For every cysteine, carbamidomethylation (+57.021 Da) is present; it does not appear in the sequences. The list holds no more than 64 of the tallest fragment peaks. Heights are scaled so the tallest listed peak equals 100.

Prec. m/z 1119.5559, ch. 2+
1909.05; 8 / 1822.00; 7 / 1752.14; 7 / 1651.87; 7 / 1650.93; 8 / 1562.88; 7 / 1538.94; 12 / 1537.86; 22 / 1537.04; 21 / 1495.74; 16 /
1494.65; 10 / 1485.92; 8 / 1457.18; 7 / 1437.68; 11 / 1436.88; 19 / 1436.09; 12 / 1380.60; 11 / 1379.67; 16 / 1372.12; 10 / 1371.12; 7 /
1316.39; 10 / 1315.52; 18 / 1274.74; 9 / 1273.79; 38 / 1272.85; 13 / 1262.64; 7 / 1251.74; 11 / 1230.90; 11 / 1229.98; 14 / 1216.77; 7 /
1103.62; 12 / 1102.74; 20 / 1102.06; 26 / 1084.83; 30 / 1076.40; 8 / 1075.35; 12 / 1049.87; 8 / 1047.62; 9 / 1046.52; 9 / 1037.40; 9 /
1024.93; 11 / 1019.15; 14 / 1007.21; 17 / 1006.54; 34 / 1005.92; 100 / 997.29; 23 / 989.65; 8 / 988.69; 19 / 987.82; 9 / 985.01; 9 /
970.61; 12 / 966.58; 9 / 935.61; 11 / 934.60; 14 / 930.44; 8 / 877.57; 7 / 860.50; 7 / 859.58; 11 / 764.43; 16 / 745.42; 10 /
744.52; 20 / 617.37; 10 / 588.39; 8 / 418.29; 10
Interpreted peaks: 418.29 is y4 | 588.39 is y6 | 744.52 is y8 | 859.58 is y9 | 987.82 is y10 | 1102.74 is y11 | 1272.85 is y13 | 1436.09 is y14 | 1537.04 is y15 | 966.58 is b9 | 1251.74 is b12 | 1379.67 is b13 | 1494.65 is b14 | 1650.93 is b16 | 970.61 is y10-NH3 | 1037.40 is y21-H2O(2+) | 1005.92 is b10-H2O | 745.42 is y8 M+1 | 860.50 is y9 M+1 | 1103.62 is y11 M+1 | 1380.60 is b13 M+1 | 1537.86 is y15 M+1 | 1651.87 is b16 M+1
Putative IDs:
  FPGGETLTYGLDQDGVGISPSK: fairly confident, 90%
Mods: none
Chemical formula: C99H152N24O35
Calculated monoisotopic mass: 2237.0852 Da
Error: +5.4 ppm
Share of listed intensity explained: 41%
Protein: ABC transporter guanosine-binding protein NupN (nupN, O05252)
Protein positions: 301-322
Organism: Bacillus subtilis
Measured neutral mass: 2237.097 Da
Order not shown by the fragments: F1-L7, G10-L11, G15-V16, G17-I18, S19-K22

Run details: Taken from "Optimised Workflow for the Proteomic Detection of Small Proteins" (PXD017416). Material from Bacillus subtilis subsp. subtilis str. 168 was analysed. Sample conditions: strain: 168 trp+; material: cells (intracellular proteins); extract: Lys-C digest; method: LTQ Orbitrap Elite, CID. Which fragmentation method? CID. Low-resolution MS/MS; allow 0.5 m/z on fragment masses.